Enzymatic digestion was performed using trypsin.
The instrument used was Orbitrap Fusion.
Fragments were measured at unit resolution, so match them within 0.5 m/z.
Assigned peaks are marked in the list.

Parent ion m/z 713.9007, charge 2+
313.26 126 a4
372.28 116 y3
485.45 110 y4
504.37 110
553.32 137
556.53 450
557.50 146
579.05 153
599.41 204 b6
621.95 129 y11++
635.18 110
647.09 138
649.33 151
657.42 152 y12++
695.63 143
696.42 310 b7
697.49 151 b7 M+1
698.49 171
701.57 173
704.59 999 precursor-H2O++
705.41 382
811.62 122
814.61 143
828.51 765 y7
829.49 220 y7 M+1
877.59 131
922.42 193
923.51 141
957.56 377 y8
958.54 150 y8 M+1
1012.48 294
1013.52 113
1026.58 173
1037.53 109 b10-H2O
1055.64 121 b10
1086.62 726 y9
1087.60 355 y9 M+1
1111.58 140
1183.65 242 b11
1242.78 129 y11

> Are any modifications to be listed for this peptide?
Nope.

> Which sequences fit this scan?
LAGVEEPFVLQPK
Match probability: 99%